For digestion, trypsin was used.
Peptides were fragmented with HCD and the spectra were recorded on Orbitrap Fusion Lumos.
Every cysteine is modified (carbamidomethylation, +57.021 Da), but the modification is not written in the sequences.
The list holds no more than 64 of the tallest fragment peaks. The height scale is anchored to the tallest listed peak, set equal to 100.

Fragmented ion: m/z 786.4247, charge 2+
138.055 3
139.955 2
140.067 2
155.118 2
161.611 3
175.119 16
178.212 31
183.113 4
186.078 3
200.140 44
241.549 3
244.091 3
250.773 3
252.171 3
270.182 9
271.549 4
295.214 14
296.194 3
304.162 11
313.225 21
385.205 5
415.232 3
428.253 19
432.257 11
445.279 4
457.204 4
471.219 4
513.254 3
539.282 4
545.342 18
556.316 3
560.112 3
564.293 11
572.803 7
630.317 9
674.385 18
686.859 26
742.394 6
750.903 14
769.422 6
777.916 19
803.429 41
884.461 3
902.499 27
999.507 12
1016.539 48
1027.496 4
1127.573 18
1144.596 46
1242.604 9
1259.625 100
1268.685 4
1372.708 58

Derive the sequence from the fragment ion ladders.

Taking the precursor at m/z 786.4247 with its charge of 2+, we get a neutral mass of 1570.835 Da.

y ladder as read from the C-terminus, with water plus a proton (19.018) as the base:
y1 175.119: +156.101 = R
y2 304.162: +129.043 = E
y3 432.257: +128.095 = K
y4 545.342: +113.085 = L/I
y5 674.385: +129.043 = E
y6 803.429: +129.044 = E
y7 902.499: +99.070 = V
y8 1016.539: +114.040 = N
y9 1144.596: +128.057 = Q
y10 1259.625: +115.029 = D
y11 1372.708: +113.083 = L/I
Subtracting the last y ion from MH+: 199.13 = a gap that could be A + K

b series from the N-terminal end, starting value H+ (1.007):
b2 200.140: +199.133 = a gap that could be A + K
b3 313.225: +113.085 = L/I
b4 428.253: +115.028 = D
b5 556.316: +128.063 = Q
b7 769.422: +213.106 = a gap that could be G + R, or N + V
b 1268.685: +499.263 = a gap (residues unknown)
Remainder from the last b ion to MH+ minus water: 285.15 = a gap that could be E + R, or V + W

The steps fix <199.133>LDQNVEELKER, where a mass stands for residues that they leave open. Mass does not tell L from I, so L stands for either.

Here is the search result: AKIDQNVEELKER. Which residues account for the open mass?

- AK: calculated 199.132, observed 199.133
Calculated mass 1570.831 Da; observed 1570.835 Da.

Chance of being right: 99%
Interpreted peaks: 175.119 is y1, 183.113 is b2-17, 200.140 is b2, 244.091 is DQ internal, 295.214 is b3-18, 296.194 is b3-17, 304.162 is y2, 313.225 is b3, 415.232 is y3-17, 428.253 is b4, 432.257 is y3, 457.204 is DQNV internal, 471.219 is IDQN internal, 539.282 is b5-17, 545.342 is y4, 556.316 is b5, 564.293 is y9-17(2+), 572.803 is y9(2+), 630.317 is y10(2+), 674.385 is y5, 686.859 is y11(2+), 742.394 is y12-17(2+), 750.903 is y12(2+), 769.422 is b7, 777.916 is prec-17(2+), 803.429 is y6, 902.499 is y7, 999.507 is y8-17, 1016.539 is y8, 1127.573 is y9-17, 1144.596 is y9, 1242.604 is y10-17, 1259.625 is y10, 1268.685 is b11, 1372.708 is y11